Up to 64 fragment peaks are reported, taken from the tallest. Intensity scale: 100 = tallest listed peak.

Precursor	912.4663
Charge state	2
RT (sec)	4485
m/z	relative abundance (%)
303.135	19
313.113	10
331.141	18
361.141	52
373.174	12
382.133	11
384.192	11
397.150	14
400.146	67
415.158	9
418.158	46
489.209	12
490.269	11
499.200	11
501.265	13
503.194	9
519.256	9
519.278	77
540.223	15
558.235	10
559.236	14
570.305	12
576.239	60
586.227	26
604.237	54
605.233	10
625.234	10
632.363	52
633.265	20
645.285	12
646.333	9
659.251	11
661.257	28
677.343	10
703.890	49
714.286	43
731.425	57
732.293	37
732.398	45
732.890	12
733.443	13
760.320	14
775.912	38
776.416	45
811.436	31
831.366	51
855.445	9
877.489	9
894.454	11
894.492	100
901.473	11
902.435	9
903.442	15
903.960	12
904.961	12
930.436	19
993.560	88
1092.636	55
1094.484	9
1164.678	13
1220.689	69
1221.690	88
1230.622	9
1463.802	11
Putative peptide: DSASGWGAVVYVIEKDK
Probability correct: 99%
PTMs: none
Monoisotopic mass: 1822.9101 Da
Error: +4.3 ppm
Precursor neutral mass: 1822.918 Da
Fragment matches: internal SGW at 331.141, b4 at 361.141, internal EKD at 373.174, b5-18 at 400.146, b5 at 418.158, y4-18 at 501.265, y4 at 519.278, a6 at 576.239, b6-18 at 586.227, b6 at 604.237, y5 at 632.363, a7 at 633.265, b7 at 661.257, y12^2 at 703.890, b8-18 at 714.286, y6 at 731.425, b8 at 732.293, y13^2 at 732.398, y14^2 at 775.912, y14^2 M+1 at 776.416, y15^2 at 811.436, b9 at 831.366, y7 at 894.492, a10 at 902.435, p-17^2 at 903.960, b10 at 930.436, y8 at 993.560, y9 at 1092.636, y11 at 1220.689, y11 M+1 at 1221.690, y13 at 1463.802

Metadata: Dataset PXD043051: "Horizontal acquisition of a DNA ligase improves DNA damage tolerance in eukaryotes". Biological source: Adineta vaga. Experimental condition: material: whole animal soluble protein extract. Enzyme: trypsin. What were the spectra measured on? timsTOF Pro.